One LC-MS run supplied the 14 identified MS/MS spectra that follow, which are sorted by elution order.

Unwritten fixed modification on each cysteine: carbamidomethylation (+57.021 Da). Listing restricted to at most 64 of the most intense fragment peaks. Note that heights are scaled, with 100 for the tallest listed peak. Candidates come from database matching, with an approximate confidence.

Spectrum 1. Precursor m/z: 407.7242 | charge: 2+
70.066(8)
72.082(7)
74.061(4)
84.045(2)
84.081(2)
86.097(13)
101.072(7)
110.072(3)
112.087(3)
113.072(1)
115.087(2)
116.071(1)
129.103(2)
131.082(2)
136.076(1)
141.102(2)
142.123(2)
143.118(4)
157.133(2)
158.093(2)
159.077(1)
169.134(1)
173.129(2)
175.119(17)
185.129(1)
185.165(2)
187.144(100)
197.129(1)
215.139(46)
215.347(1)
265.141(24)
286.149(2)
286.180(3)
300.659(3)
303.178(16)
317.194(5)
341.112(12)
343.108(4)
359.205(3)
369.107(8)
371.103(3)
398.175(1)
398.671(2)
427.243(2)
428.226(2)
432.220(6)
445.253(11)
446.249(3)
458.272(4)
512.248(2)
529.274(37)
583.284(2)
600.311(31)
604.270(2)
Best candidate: TLAPEQR (98%)
Identified fragments: 187.144 is a2 | 215.139 is b2 | 529.274 is y4 | 600.311 is y5 | 265.141 is y4^2 | 175.119 is y1 | 303.178 is y2 | 86.097 is immonium L/I | 70.066 is immonium P | 101.072 is immonium Q | 432.220 is y3 | 74.061 is a1 | 112.087 is immonium R-NH3 | 300.659 is y5^2 | 157.133 is internal LA-CO | 583.284 is y5-NH3 | 512.248 is y4-NH3 | 158.093 is y1-NH3 | 84.045 is immonium E-H2O | 286.149 is y2-NH3 | 197.129 is b2-H2O | 185.129 is internal LA

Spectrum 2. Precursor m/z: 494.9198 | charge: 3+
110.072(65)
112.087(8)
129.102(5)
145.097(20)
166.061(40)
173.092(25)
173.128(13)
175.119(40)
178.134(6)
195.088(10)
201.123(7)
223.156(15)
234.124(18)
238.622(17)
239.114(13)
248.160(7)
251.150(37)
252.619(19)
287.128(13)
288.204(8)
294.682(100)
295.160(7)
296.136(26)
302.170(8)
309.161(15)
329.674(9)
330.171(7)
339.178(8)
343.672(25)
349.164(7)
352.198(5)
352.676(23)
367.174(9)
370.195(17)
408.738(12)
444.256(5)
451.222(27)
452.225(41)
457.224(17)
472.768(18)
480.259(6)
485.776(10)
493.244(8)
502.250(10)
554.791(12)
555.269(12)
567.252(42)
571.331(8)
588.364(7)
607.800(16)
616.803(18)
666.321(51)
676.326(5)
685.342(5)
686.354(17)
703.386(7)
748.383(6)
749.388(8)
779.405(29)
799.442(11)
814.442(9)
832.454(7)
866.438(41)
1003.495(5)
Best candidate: IHGATHSLVDYNR (99%)
Identified fragments: 110.072 is immonium H | 666.321 is y5 | 567.252 is y4 | 452.225 is y3 | 866.438 is y7 | 175.119 is y1 | 251.150 is b2 | 779.405 is y6 | 173.092 is internal AT | 343.672 is b7-H2O^2 | 352.676 is b7^2 | 145.097 is internal AT-CO | 616.803 is y11^2 | 457.224 is y12^3 | 607.800 is y11-H2O^2 | 309.161 is b6^2 | 223.156 is a2 | 239.114 is internal TH | 173.128 is internal SL-CO | 502.250 is y8^2 | 195.088 is internal HG | 367.174 is internal HGAT | 493.244 is y8-H2O^2 | 112.087 is immonium R-NH3 | 201.123 is internal SL | 480.259 is b5 | 676.326 is y12-H2O^2 | 1003.495 is y8

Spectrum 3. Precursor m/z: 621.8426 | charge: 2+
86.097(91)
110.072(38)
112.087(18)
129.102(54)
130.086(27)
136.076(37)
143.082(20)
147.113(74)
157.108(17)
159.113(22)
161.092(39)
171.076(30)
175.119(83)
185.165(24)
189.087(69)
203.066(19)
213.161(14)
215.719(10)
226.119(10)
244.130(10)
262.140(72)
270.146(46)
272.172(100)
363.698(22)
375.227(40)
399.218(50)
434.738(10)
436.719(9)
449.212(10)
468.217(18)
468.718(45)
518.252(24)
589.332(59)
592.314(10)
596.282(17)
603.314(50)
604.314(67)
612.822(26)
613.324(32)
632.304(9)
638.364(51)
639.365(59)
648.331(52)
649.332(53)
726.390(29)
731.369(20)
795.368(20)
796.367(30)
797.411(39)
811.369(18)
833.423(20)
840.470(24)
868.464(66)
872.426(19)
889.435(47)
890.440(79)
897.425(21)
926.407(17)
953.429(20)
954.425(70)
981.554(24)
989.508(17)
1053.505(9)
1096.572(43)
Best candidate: RAPGSGTVAALDK (90%)
Identified fragments: 86.097 is immonium L/I | 147.113 is y1 | 262.140 is y2 | 868.464 is b10 | 129.102 is y1-H2O | 399.218 is b9^2 | 1096.572 is b12 | 375.227 is y3 | 613.324 is prec-NH3^2 | 726.390 is b8 | 130.086 is y1-NH3 | 981.554 is b11 | 840.470 is a10 | 363.698 is b8^2 | 112.087 is immonium R-NH3 | 244.130 is y2-H2O | 226.119 is internal APG | 434.738 is b10^2

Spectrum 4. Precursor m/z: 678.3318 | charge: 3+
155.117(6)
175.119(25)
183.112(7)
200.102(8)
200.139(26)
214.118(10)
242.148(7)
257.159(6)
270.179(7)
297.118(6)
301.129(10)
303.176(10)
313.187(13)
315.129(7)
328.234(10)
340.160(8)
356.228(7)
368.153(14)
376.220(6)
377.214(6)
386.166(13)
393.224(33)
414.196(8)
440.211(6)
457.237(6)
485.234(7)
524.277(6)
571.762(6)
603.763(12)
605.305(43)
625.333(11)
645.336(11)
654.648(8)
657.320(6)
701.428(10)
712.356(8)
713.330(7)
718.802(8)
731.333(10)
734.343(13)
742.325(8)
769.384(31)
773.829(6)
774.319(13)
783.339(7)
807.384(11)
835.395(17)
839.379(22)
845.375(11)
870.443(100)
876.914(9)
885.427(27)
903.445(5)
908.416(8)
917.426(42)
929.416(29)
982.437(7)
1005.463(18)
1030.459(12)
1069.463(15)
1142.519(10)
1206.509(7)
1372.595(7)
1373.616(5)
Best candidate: AKGVLQTEHSM[+15.9949]TEPDAFR (99%)
Identified fragments: 605.305 is y5 | 917.426 is y16^2 | 393.224 is y3 | 885.427 is y16-CH4SO^2 | 200.139 is b2 | 175.119 is y1 | 839.379 is y14^2 | 1005.463 is y9-CH4SO | 835.395 is y7 | 1069.463 is y9 | 368.153 is internal TEH | 774.319 is y13-NH3^2 | 734.343 is y6 | 603.763 is y10^2 | 807.384 is y14-CH4SO^2 | 328.234 is a4 | 1142.519 is y10-CH4SO | 908.416 is y16-H2O^2 | 718.802 is y12^2 | 654.648 is y17^3 | 270.179 is internal GVL | 1206.509 is y10 | 982.437 is y8 | 356.228 is b4 | 183.112 is b2-NH3 | 257.159 is b3 | 571.762 is y10-CH4SO^2 | 773.829 is y13-H2O^2

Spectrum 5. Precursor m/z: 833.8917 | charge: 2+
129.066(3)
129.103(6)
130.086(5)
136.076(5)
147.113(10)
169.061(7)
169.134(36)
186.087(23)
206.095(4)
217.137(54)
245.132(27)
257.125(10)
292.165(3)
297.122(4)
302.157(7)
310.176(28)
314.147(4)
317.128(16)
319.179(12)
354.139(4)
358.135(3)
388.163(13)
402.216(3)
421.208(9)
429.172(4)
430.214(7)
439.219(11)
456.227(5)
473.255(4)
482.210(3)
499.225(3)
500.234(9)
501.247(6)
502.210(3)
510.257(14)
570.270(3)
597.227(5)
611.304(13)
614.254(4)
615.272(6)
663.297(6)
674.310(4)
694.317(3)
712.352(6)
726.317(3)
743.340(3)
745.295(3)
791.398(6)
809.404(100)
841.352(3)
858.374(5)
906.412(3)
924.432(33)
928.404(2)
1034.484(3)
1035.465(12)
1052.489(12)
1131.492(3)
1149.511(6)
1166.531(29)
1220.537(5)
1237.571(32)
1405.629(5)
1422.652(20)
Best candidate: IMGQANQDPTTAEYK (99%)
Identified fragments: 809.404 is y7 | 217.137 is a2 | 924.432 is y8 | 1237.571 is y11 | 1166.531 is y10 | 310.176 is y2 | 245.132 is b2 | 186.087 is internal GQ | 1422.652 is y13 | 317.128 is internal MGQ | 510.257 is y4 | 388.163 is internal MGQA | 611.304 is y5 | 1035.465 is y9-NH3 | 1052.489 is y9 | 439.219 is y3 | 257.125 is internal GQA | 147.113 is y1 | 421.208 is y3-H2O | 500.234 is internal PTTAE | 430.214 is b4 | 302.157 is b3 | 501.247 is b5 | 129.103 is y1-H2O | 1149.511 is y10-NH3 | 791.398 is y7-H2O | 663.297 is internal PTTAEY | 712.352 is y6 | 136.076 is immonium Y | 1405.629 is y13-NH3 | 1220.537 is y11-NH3 | 858.374 is b8 | 130.086 is y1-NH3 | 674.310 is y12-H2O^2 | 429.172 is internal ANQD | 314.147 is internal QAN | 473.255 is a5 | 358.135 is internal NQD | 292.165 is y2-H2O | 1034.484 is y9-H2O | 841.352 is b8-NH3 | 402.216 is a4

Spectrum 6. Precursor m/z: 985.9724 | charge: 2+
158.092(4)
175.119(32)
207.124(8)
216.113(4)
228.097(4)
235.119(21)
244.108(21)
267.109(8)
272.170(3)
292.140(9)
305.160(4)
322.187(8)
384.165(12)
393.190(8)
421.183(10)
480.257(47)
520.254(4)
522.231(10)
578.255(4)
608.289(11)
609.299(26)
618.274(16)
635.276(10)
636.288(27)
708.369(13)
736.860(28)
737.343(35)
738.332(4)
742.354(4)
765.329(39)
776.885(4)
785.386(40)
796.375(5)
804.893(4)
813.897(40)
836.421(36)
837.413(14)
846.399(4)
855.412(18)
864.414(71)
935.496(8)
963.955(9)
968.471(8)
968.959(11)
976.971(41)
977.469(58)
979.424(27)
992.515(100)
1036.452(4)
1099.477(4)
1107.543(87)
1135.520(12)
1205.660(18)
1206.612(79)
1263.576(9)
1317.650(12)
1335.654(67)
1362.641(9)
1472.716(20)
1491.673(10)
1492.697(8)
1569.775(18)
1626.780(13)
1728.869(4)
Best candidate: GWTGPHEVDGVQVEGTFR (99%)
Identified fragments: 992.515 is y9 | 1107.543 is y10 | 1206.612 is y11 | 1335.654 is y12 | 977.469 is prec-NH3^2 | 480.257 is y4 | 976.971 is prec-H2O^2 | 785.386 is y14^2 | 813.897 is y15^2 | 765.329 is b7 | 836.421 is y7 | 737.343 is b14-H2O^2 | 175.119 is y1 | 736.860 is y13^2 | 979.424 is b9 | 636.288 is b6 | 609.299 is y5 | 235.119 is internal PH | 244.108 is b2 | 1472.716 is y13 | 855.412 is y16-H2O^2 | 1569.775 is y14 | 618.274 is b6-H2O | 1626.780 is y15 | 708.369 is y6 | 1135.520 is b11 | 384.165 is b4-H2O | 1317.650 is y12-H2O | 608.289 is a6 | 1491.673 is b14 | 421.183 is internal GPHE | 635.276 is internal PHEVDG | 1263.576 is b12 | 292.140 is internal GPH | 1362.641 is b13 | 207.124 is internal PH-CO | 935.496 is y8 | 322.187 is y2 | 267.109 is internal HE | 393.190 is internal TGPH | 804.893 is y15-H2O^2 | 305.160 is y2-NH3 | 158.092 is y1-NH3 | 1036.452 is b10 | 216.113 is a2 | 846.399 is b8-H2O | 578.255 is internal PHEVD

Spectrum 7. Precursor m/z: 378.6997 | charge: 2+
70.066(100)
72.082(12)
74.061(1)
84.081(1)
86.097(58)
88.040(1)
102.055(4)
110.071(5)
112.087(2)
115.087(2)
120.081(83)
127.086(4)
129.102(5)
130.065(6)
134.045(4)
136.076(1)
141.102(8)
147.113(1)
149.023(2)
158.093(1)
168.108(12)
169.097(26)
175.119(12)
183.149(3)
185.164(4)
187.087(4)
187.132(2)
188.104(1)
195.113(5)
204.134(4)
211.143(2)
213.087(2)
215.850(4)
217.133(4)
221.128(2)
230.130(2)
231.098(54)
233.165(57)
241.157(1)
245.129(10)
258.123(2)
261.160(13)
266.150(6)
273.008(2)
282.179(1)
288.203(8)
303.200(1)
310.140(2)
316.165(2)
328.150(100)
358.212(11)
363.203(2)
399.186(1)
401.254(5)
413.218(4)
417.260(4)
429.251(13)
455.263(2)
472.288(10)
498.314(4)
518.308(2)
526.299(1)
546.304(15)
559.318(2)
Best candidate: FLPAPPD (99%)
Identified fragments: 328.150 is y3 | 70.066 is immonium P | 120.081 is immonium F | 86.097 is immonium L/I | 233.165 is a2 | 231.098 is y2 | 169.097 is internal PA | 429.251 is b4 | 261.160 is b2 | 358.212 is b3 | 141.102 is internal PA-CO | 266.150 is internal PAP | 401.254 is a4 | 195.113 is internal PP | 134.045 is y1 | 183.149 is internal LP-CO | 211.143 is internal LP | 213.087 is y2-H2O | 310.140 is y3-H2O | 363.203 is internal PAPP | 526.299 is b5 | 88.040 is immonium D | 282.179 is internal LPA | 399.186 is y4

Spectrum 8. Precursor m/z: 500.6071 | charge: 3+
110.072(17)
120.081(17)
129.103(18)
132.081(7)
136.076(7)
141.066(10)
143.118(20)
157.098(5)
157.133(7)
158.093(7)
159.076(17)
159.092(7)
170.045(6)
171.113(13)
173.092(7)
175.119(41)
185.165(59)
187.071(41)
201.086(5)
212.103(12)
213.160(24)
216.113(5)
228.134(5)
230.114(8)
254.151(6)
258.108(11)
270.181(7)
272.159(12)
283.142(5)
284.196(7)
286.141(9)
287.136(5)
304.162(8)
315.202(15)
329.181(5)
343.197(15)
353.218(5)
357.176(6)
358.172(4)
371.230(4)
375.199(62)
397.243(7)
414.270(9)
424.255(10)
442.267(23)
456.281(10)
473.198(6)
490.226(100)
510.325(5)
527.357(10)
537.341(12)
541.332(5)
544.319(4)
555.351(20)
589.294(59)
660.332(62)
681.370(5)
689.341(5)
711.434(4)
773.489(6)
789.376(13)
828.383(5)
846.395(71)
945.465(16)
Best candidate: LVATGLVGEAVDAER (99%)
Identified fragments: 490.226 is y4 | 846.395 is y8 | 375.199 is y3 | 660.332 is y6 | 589.294 is y5 | 185.165 is a2 | 187.071 is internal GE | 175.119 is y1 | 213.160 is b2 | 442.267 is b5 | 555.351 is b6 | 143.118 is internal VA-CO | 129.103 is internal VG-CO | 159.076 is internal TG | 945.465 is y9 | 343.197 is internal ATGL | 789.376 is y7 | 171.113 is internal VA | 537.341 is b6-H2O | 212.103 is internal ATG-H2O | 272.159 is internal VAT | 258.108 is internal GEA | 424.255 is b5-H2O | 141.066 is internal TG-H2O | 527.357 is a6 | 414.270 is a5 | 286.141 is internal VGE | 230.114 is internal ATG | 304.162 is y2 | 173.092 is internal AT | 270.181 is internal GLV | 284.196 is b3 | 158.093 is y1-NH3 | 254.151 is internal VAT-H2O | 357.176 is internal VGEA | 473.198 is y4-NH3 | 329.181 is internal VATG | 201.086 is internal EA | 157.098 is internal VG | 287.136 is y2-NH3 | 828.383 is y8-H2O | 711.434 is b8 | 371.230 is internal TGLV | 358.172 is y3-NH3

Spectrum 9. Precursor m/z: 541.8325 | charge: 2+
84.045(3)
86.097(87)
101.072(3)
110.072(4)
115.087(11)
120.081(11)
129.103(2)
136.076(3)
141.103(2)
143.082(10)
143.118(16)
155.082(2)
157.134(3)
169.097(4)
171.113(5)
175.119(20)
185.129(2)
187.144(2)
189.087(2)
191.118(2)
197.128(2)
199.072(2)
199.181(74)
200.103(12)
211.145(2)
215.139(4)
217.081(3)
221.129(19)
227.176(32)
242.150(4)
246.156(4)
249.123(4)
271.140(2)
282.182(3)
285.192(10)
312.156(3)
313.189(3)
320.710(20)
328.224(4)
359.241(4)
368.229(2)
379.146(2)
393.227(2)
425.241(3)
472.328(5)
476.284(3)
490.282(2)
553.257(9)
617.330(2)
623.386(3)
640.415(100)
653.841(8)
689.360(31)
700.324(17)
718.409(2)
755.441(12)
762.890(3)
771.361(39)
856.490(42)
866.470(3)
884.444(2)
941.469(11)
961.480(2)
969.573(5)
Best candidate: LLTDPALLAR (99%)
Identified fragments: 640.415 is y6 | 86.097 is immonium L/I | 199.181 is a2 | 856.490 is y8 | 227.176 is b2 | 175.119 is y1 | 320.710 is y6^2 | 755.441 is y7 | 969.573 is y9 | 472.328 is y4 | 246.156 is y2 | 359.241 is y3 | 215.139 is internal LT | 328.224 is b3 | 169.097 is internal PA | 282.182 is internal PAL | 476.284 is y9-H2O^2 | 217.081 is internal TD | 425.241 is b4-H2O | 157.134 is internal AL-CO | 623.386 is y6-NH3 | 199.072 is internal TD-H2O | 187.144 is internal LT-CO | 189.087 is internal TD-CO | 185.129 is internal AL | 197.128 is internal LT-H2O | 141.103 is internal PA-CO

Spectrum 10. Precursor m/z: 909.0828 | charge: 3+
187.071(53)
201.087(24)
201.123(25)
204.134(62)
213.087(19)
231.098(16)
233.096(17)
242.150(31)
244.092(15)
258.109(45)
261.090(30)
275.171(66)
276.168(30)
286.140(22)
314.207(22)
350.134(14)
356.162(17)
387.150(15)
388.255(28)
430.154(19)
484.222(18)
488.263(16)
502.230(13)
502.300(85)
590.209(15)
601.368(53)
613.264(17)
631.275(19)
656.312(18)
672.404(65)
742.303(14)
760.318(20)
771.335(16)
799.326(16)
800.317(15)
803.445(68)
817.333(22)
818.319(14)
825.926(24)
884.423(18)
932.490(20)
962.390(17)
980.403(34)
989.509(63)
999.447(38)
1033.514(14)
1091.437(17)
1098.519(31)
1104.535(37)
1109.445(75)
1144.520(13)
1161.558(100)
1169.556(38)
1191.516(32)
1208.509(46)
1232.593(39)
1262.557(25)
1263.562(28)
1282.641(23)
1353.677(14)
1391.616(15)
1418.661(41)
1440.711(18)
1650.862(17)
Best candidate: EMLQEEGYEVVGEAGDGEMAVNLAGK (99%)
Identified fragments: 1161.558 is y12 | 502.300 is y5 | 1109.445 is b9 | 803.445 is y8 | 275.171 is y3 | 672.404 is y7 | 989.509 is y10 | 204.134 is y2 | 601.368 is y6 | 187.071 is internal EG | 1208.509 is b10 | 258.109 is internal QE | 1418.661 is y15 | 1232.593 is y13 | 1104.535 is y11 | 980.403 is b8 | 242.150 is internal LQ | 261.090 is b2 | 388.255 is y4 | 201.087 is internal EA | 286.140 is internal VGE | 817.333 is b7 | 760.318 is b6 | 932.490 is y9 | 631.275 is b5 | 484.222 is b4-H2O | 233.096 is a2 | 1091.437 is b9-H2O | 613.264 is b5-H2O | 962.390 is b8-H2O | 356.162 is b3-H2O | 799.326 is b7-H2O | 244.092 is internal AGD | 800.317 is b7-NH3 | 387.150 is internal QEE | 742.303 is b6-H2O | 350.134 is internal EGY | 502.230 is b4

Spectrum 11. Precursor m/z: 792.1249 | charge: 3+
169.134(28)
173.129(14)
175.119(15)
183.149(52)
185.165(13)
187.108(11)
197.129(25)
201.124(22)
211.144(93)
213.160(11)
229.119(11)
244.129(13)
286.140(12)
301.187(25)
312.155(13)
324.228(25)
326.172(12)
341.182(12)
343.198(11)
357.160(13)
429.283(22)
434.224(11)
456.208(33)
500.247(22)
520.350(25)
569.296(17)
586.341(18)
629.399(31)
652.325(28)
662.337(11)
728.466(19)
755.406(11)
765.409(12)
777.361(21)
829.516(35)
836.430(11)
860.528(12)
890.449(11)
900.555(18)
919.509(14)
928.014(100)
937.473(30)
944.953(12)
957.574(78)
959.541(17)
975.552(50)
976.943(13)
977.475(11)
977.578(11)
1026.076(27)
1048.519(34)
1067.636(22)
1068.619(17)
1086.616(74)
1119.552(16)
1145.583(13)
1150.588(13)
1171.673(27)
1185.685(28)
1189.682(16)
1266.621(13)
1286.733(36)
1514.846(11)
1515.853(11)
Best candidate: LPIPVPSGVDITVEGATVTVKGPK (99%)
Identified fragments: 928.014 is y19^2 | 211.144 is b2 | 957.574 is y10 | 1086.616 is y11 | 183.149 is a2 | 975.552 is b10 | 1286.733 is y13 | 829.516 is y8 | 456.208 is internal PSGVD | 629.399 is y6 | 169.134 is internal PV-CO | 1185.685 is y12 | 1026.076 is y21^2 | 1171.673 is b12-H2O | 301.187 is y3 | 197.129 is internal PV | 324.228 is b3 | 520.350 is b5 | 201.124 is internal TV | 429.283 is y4 | 728.466 is y7 | 900.555 is y9 | 569.296 is internal PSGVDI | 1189.682 is b12 | 173.129 is internal TV-CO | 341.182 is internal VPSG | 286.140 is internal VEG | 860.528 is b9 | 1515.853 is y15 13C | 229.119 is internal DI | 1514.846 is y15
Probably co-isolated: SVGVVANQPMQFAGTLDIDASEK, charge 3, m/z 793.06; its peaks: 187.108 is b2 | 244.129 is b3 | 343.198 is b4 | 434.224 is y4 | 662.337 is y6 | 755.406 is b8 | 777.361 is y7 | 890.449 is y8 | 1048.519 is y10 | 1119.552 is y11 | 1266.621 is y12

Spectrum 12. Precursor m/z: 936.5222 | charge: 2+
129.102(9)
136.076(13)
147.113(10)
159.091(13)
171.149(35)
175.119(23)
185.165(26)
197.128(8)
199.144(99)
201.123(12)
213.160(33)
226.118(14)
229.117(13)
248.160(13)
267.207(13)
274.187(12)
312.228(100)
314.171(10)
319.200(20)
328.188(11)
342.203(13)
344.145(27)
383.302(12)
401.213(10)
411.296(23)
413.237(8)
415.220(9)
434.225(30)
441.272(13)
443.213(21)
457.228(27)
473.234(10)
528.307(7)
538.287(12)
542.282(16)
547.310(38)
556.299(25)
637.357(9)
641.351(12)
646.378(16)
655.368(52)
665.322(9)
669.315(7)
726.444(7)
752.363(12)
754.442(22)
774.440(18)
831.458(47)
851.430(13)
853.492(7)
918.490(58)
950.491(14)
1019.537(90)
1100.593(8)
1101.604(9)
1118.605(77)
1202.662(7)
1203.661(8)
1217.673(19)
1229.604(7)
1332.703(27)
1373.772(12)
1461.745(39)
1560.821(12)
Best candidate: VVLVEDVVTSGGAVLDATK (99%)
Identified fragments: 312.228 is b3 | 199.144 is b2 | 1019.537 is y11 | 1118.605 is y12 | 918.490 is y10 | 655.368 is b6 | 831.458 is y9 | 1461.745 is y15 | 547.310 is y5 | 171.149 is a2 | 213.160 is internal VL | 434.225 is y4 | 344.145 is internal VED | 457.228 is internal LVED | 1332.703 is y14 | 185.165 is internal VL-CO | 411.296 is b4 | 754.442 is b7 | 443.213 is internal VEDV | 319.200 is y3 | 1217.673 is y13 | 774.440 is y8 | 646.378 is y6 | 229.117 is internal VE | 248.160 is y2 | 441.272 is internal VLVE | 342.203 is internal LVE | 1560.821 is y16 | 201.123 is internal VT | 383.302 is a4 | 328.188 is internal VLD | 314.171 is internal DVV | 147.113 is y1 | 637.357 is b6-H2O | 129.102 is y1-H2O | 1101.604 is y12-H2O 13C | 415.220 is internal DVVT | 1100.593 is y12-H2O | 726.444 is a7

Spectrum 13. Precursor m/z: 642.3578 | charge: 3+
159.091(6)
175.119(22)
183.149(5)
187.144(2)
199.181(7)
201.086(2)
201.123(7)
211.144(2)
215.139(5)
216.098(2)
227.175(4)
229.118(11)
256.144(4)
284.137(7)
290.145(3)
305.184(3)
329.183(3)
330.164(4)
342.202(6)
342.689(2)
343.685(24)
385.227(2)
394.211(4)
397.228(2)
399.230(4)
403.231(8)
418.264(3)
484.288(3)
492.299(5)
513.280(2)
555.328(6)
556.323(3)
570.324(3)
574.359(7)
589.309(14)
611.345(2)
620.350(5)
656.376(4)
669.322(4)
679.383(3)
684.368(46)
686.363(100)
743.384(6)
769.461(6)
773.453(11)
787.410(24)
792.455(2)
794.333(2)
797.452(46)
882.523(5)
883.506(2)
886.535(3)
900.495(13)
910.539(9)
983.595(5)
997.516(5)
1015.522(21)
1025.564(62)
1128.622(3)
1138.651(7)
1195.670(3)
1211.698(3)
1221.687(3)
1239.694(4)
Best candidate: VREVAELLDLTPWLDR (99%)
Identified fragments: 686.363 is y5 | 1025.564 is b9 | 797.452 is b7 | 684.368 is b6 | 787.410 is y6 | 343.685 is y5^2 | 175.119 is y1 | 1015.522 is y8 | 589.309 is y4 | 900.495 is y7 | 229.118 is internal EV | 910.539 is b8 | 403.231 is y3 | 1138.651 is b10 | 284.137 is internal PW | 199.181 is internal LL-CO | 201.123 is internal EV-CO | 159.091 is immonium W | 769.461 is a7 | 555.328 is b5 | 342.202 is internal LLD | 215.139 is internal LT | 620.350 is b11^2 | 997.516 is y8-H2O | 256.144 is internal PW-CO | 399.230 is b7^2 | 227.175 is internal LL | 330.164 is internal DLT | 394.211 is y6^2 | 1239.694 is b11 | 656.376 is a6 | 484.288 is b4 | 1221.687 is b11-H2O | 1211.698 is a11 | 290.145 is y2 | 342.689 is b6^2 | 187.144 is internal LT-CO | 513.280 is b9^2 | 611.345 is b11-H2O^2 | 201.086 is internal AE
Probably co-isolated: AGISQIVWSPIAQGVLTGK, charge 3, m/z 642.37; its peaks: 305.184 is y3 | 329.183 is b4 | 418.264 is y4 | 570.324 is b6 | 574.359 is y6 | 773.453 is y8 | 886.535 is y9 | 983.595 is y10

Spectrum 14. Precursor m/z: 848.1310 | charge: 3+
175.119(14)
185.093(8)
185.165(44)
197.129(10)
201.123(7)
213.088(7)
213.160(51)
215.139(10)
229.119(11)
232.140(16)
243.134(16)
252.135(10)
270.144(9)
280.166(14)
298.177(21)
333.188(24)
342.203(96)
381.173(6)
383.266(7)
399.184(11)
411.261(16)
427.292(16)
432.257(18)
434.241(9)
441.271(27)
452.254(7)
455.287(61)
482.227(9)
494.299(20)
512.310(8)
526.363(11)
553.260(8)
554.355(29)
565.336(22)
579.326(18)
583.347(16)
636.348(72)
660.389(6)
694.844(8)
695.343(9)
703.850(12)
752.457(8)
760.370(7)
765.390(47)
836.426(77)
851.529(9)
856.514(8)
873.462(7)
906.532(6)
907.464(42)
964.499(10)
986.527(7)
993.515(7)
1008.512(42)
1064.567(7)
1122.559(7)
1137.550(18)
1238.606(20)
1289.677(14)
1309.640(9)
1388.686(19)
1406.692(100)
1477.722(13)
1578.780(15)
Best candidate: LVEIVPSLLTAPATETAAEGFVTGR (99%)
Identified fragments: 1406.692 is y14 | 342.203 is b3 | 836.426 is y8 | 636.348 is y6 | 455.287 is b4 | 213.160 is b2 | 765.390 is y7 | 185.165 is a2 | 907.464 is y9 | 1008.512 is y10 | 554.355 is b5 | 441.271 is internal VEIV | 333.188 is y3 | 298.177 is internal PSL | 1238.606 is y12 | 1388.686 is y14-H2O | 1137.550 is y11 | 432.257 is y4 | 579.326 is y5 | 583.347 is internal PSLLTA | 243.134 is internal EI | 411.261 is internal PSLL | 427.292 is a4 | 232.140 is y2 | 1578.780 is y16 | 280.166 is internal PSL-H2O | 175.119 is y1 | 1477.722 is y15 | 703.850 is y14^2 | 229.119 is internal VE | 526.363 is a5 | 215.139 is internal LT | 252.135 is internal TAP-H2O | 197.129 is internal VP | 1309.640 is y13 | 695.343 is y14-NH3^2 | 851.529 is b8 | 270.144 is internal TAP | 185.093 is internal PS | 694.844 is y14-H2O^2 | 512.310 is internal PSLLT | 201.123 is internal SL

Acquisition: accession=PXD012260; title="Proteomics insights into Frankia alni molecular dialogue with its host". Organism(s): Frankia alni ACN14a. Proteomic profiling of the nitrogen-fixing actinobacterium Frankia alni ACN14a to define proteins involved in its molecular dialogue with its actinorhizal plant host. Conditions of this sample: strain: ACN14a. The protease here was trypsin. Note that the instrument was Q Exactive.